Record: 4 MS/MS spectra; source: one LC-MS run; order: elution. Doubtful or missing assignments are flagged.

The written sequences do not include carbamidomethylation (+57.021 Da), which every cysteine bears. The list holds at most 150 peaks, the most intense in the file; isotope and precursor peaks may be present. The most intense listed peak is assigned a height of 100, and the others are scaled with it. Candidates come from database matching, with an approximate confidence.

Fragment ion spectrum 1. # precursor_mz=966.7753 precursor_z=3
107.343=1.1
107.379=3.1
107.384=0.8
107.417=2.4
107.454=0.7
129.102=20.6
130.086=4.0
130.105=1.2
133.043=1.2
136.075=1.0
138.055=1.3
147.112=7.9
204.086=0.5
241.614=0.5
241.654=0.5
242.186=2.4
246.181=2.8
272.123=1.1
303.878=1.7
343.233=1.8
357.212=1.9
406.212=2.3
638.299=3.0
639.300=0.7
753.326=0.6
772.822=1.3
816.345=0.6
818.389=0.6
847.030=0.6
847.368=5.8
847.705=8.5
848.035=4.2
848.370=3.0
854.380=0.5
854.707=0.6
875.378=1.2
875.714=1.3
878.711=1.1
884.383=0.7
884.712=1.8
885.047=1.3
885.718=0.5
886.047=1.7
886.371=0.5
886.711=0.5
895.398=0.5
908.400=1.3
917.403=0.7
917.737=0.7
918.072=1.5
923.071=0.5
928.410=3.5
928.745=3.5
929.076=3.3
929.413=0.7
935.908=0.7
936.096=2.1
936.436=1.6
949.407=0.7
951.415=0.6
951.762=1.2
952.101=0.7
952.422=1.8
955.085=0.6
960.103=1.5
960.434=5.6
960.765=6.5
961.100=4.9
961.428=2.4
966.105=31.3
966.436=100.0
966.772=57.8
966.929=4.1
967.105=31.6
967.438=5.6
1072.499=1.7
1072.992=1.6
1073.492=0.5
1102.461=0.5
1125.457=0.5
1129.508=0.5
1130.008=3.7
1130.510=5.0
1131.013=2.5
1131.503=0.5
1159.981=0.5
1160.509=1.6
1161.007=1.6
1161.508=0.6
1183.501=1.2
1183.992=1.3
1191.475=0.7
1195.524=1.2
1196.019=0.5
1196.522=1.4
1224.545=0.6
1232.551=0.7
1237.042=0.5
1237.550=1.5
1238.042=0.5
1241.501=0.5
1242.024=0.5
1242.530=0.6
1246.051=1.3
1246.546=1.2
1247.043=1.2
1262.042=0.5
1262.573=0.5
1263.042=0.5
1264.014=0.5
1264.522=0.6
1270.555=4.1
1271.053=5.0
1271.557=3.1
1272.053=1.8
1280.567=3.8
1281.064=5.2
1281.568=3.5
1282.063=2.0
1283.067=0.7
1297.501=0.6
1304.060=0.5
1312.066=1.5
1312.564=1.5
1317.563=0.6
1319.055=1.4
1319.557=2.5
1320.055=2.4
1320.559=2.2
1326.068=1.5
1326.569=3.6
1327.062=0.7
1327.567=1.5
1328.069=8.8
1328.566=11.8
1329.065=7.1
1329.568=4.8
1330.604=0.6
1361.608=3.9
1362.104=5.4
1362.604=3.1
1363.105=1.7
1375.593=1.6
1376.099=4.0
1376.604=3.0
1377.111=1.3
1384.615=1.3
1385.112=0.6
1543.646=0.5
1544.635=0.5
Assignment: LKDGYYMRPCVLTN[Deamidated]CRDDMTCVK picked at isotope +2 (very likely, 90%)
Calculated monoisotopic mass: 2895.2846 Da
Share of listed intensity explained: 79%
Observed mass: 2897.304 Da (M+2 peak)
Peak labels:
129.102 → y1-H2O+
130.086 → y1-NH3+
130.105 → y1-H2O+ M+1
133.043 → imm(C(cam))
136.075 → imm(Y)
147.112 → y1+
242.186 → b2+
246.181 → y2+
357.212 → b3+
406.212 → y3+
638.299 → y5+
639.300 → y5+ M+1
753.326 → y6+
847.368 → y20+++
847.705 → y20+++ M+1
848.035 → y20+++ M+2
848.370 → y20+++ M+3
854.380 → b7-NH3+
928.410 → b15-NH3++
960.103 → precursor-H2O+++
960.434 → precursor-NH3+++
960.765 → precursor-NH3+++ M+1
961.100 → precursor-NH3+++ M+2
961.428 → precursor-NH3+++ M+3
966.105 → precursor+++
966.436 → precursor+++ M+1
966.772 → precursor+++ M+2
967.105 → precursor+++ M+3
1072.499 → b17++
1072.992 → b17++ M+1
1073.492 → b17++ M+2
1130.008 → b18++
1130.510 → b18++ M+1
1131.013 → b18++ M+2
1160.509 → y18++
1161.007 → y18++ M+1
1161.508 → y18++ M+2
1195.524 → b19++
1196.019 → b19++ M+1
1196.522 → b19++ M+2
1237.042 → b20-H2O++
1237.550 → b20-NH3++
1238.042 → b20-NH3++ M+1
1242.024 → y19++
1242.530 → y19++ M+1
1246.051 → b20++
1246.546 → b20++ M+1
1247.043 → b20++ M+2
1270.555 → y20++
1271.053 → y20++ M+1
1271.557 → y20++ M+2
1272.053 → y20++ M+3
1317.563 → b21-NH3++
1319.055 → y21-H2O++
1319.557 → y21-H2O++ M+1
1320.055 → y21-H2O++ M+2
1320.559 → y21-H2O++ M+3
1326.068 → b21++
1326.569 → b21++ M+1
1327.062 → b21++ M+2
1327.567 → b21++ M+3
1328.069 → y21++
1328.566 → y21++ M+1
1329.065 → y21++ M+2
1329.568 → y21++ M+3
1375.593 → b22++
1376.099 → b22++ M+1
1376.604 → b22++ M+2
1377.111 → b22++ M+3

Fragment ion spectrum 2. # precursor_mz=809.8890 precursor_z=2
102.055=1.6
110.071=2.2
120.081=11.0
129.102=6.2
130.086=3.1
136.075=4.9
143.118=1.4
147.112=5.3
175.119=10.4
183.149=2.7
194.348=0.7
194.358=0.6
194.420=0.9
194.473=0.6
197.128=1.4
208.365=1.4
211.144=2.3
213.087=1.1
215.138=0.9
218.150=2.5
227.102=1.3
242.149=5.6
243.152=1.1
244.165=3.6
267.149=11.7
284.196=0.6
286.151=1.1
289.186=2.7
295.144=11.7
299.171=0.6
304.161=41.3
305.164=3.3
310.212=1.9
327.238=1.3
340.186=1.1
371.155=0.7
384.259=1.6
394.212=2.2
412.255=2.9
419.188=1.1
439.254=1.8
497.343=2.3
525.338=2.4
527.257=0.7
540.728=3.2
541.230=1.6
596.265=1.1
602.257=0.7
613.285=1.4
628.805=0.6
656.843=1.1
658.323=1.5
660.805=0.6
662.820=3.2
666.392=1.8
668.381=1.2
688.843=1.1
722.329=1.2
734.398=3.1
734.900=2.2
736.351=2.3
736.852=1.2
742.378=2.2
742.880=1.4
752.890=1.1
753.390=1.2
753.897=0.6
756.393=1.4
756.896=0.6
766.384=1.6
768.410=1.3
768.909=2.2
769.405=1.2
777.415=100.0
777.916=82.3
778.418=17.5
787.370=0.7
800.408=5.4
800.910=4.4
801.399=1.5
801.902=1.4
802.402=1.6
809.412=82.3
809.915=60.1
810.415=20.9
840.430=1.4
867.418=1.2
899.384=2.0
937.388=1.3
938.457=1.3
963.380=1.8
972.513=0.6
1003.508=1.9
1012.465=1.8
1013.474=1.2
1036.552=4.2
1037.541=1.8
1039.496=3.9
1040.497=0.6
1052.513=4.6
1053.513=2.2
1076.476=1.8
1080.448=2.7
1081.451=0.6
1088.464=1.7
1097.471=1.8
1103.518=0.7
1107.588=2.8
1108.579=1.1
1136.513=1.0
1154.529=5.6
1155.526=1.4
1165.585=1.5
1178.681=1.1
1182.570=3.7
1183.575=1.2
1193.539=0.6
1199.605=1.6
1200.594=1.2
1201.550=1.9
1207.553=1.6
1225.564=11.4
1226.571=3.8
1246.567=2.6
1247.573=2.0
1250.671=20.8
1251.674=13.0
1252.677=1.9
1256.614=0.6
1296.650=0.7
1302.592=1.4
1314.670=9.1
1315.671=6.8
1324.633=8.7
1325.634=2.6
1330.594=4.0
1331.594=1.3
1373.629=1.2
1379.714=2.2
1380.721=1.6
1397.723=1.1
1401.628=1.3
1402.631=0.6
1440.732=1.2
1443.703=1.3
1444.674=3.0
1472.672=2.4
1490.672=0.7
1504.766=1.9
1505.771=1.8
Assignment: FFVADTANEALEAAK and a sodium ion in place of a proton (+21.982 Da), position not fixed by the fragments (very likely, 90%)
Observed mass: 1617.763 Da
Peak labels:
102.055 → imm(E)
120.081 → imm(F)
129.102 → y1-H2O+
130.086 → y1-NH3+
147.112 → y1+
218.150 → y2+
267.149 → a2+
289.186 → y3+
295.144 → b2+
394.212 → b3+
613.285 → y12++
662.820 → y13++
736.351 → y14++
736.852 → y14++ M+1
867.418 → y8+
938.457 → y9+
1039.496 → y10+
1040.497 → y10+ M+1
1088.464 → b10+
1136.513 → y11-H2O+
1154.529 → y11+
1155.526 → y11+ M+1
1201.550 → b11+
1207.553 → y12-H2O+
1225.564 → y12+
1226.571 → y12+ M+1
1302.592 → a12+
1324.633 → y13+
1325.634 → y13+ M+1
1330.594 → b12+
1331.594 → b12+ M+1
1373.629 → a13+
1401.628 → b13+
1402.631 → b13+ M+1
1444.674 → a14+
1472.672 → b14+

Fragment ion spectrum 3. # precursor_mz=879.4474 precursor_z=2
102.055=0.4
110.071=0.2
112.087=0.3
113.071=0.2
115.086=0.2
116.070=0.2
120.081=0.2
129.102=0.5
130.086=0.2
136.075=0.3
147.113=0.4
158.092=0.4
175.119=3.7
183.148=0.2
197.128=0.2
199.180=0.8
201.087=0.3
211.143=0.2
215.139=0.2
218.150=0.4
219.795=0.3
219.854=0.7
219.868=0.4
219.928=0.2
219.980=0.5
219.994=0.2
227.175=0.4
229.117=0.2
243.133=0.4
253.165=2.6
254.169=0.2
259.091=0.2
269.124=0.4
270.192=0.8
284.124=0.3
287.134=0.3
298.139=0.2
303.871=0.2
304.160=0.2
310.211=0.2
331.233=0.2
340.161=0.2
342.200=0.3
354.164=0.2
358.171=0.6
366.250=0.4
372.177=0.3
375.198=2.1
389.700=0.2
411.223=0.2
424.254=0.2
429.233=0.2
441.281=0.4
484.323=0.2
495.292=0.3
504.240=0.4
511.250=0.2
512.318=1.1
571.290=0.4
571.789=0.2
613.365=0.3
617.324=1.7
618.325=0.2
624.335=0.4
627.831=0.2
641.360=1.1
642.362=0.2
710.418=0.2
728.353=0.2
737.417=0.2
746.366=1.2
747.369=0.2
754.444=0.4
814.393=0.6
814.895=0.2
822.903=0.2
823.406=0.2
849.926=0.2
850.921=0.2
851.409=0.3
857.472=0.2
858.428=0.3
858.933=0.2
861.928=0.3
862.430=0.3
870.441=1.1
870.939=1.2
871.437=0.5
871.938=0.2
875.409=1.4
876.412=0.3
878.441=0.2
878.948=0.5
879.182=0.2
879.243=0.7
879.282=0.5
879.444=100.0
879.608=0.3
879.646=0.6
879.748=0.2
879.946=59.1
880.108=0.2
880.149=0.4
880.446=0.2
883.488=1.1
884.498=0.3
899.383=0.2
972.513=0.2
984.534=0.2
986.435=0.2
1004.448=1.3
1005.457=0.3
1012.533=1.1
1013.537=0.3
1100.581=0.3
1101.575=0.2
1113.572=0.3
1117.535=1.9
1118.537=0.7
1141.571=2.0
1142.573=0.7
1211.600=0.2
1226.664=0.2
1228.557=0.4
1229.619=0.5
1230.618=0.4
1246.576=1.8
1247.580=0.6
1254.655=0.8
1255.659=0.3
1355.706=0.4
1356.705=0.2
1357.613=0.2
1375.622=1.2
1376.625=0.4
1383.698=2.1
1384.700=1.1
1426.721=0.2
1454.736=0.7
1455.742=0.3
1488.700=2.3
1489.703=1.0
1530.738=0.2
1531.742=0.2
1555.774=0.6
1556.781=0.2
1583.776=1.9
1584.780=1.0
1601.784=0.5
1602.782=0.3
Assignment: LLDSVEQDFHLEIAK picked at isotope +1 (toss-up, 40%) or LLDSVEQ[Deamidated]DFHLEIAK (long shot, 5%)
Observed mass: 1756.880 Da (M+1 peak)
Peak labels, taking the likeliest candidate:
102.055 → imm(E)
110.071 → imm(H)
120.081 → imm(F)
129.102 → y1-H2O+
130.086 → y1-NH3+
147.113 → y1+
199.180 → a2+
218.150 → y2+
227.175 → b2+
331.233 → y3+
342.200 → b3+
411.223 → b4-H2O+
429.233 → b4+
710.418 → y6+
870.441 → precursor-NH3++
870.939 → precursor-NH3++ M+1
871.437 → precursor-NH3++ M+2
871.938 → precursor-NH3++ M+3
972.513 → y8+
1100.581 → y9+
1101.575 → y9+ M+1
1211.600 → y10-H2O+
1229.619 → y10+
1230.618 → y10+ M+1
1530.738 → y13+
1531.742 → y13+ M+1

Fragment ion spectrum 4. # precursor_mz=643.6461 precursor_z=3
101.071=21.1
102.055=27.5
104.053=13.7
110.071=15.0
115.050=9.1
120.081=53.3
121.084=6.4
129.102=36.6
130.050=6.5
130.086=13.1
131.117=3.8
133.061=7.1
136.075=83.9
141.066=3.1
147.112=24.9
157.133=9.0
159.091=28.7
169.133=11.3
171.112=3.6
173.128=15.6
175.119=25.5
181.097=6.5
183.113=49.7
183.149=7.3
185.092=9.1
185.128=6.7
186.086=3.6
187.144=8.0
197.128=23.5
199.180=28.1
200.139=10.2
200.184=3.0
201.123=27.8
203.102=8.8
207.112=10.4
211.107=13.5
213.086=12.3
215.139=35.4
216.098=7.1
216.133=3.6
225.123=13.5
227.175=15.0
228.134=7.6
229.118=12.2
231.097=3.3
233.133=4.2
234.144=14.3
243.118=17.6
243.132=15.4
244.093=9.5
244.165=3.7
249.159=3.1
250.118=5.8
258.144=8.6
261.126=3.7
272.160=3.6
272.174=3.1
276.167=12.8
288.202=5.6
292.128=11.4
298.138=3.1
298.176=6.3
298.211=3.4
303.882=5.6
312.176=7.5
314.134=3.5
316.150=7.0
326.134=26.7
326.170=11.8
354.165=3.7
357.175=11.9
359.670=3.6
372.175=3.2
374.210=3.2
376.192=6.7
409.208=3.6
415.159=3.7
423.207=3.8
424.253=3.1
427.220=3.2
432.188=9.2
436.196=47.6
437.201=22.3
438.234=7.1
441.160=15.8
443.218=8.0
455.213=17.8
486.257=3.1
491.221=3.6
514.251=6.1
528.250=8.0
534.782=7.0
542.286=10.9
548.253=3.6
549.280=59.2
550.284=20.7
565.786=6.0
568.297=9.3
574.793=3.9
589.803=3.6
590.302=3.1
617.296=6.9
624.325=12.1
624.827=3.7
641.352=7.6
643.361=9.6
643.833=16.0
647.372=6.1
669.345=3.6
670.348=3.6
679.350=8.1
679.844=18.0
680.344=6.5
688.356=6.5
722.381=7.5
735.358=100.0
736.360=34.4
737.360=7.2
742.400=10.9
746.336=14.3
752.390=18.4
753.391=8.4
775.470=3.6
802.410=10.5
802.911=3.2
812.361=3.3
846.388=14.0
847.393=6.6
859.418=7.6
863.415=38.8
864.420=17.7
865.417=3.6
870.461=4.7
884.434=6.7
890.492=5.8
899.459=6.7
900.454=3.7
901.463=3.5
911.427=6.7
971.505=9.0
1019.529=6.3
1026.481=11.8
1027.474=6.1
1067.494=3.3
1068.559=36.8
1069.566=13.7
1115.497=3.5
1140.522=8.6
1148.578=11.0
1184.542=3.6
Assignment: ELETLTTNYQWLCTR picked at isotope +1 (near certain, 99%)
Calculated monoisotopic mass: 1926.9146 Da
Share of listed intensity explained: 39%
Observed mass: 1927.916 Da (M+1 peak)
Peak labels:
101.071 → imm(Q)
102.055 → a1+
136.075 → imm(Y)
159.091 → imm(W)
175.119 → y1+
215.139 → a2+
225.123 → b2-H2O+
243.132 → b2+
276.167 → y2+
354.165 → b3-H2O+
359.670 → y5-NH3++
372.175 → b3+
423.207 → y6-H2O++
436.196 → y3+
437.201 → y3+ M+1
455.213 → b4-H2O+
549.280 → y4+
550.284 → y4+ M+1
568.297 → b5-H2O+
669.345 → b6-H2O+
670.348 → b6-H2O+ M+1
735.358 → y5+
736.360 → y5+ M+1
737.360 → y5+ M+2
846.388 → y6-NH3+
847.393 → y6-NH3+ M+1
863.415 → y6+
864.420 → y6+ M+1
865.417 → y6+ M+2
884.434 → b8-H2O+
1026.481 → y7+
1140.522 → y8+

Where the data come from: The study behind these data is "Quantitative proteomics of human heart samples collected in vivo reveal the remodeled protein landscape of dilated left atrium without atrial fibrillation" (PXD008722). Organism: Homo sapiens. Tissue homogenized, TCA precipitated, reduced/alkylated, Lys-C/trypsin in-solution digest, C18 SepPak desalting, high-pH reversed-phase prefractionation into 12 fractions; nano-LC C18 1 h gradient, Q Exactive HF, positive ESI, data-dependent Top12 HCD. enzyme=trypsin. Dissociation method: HCD.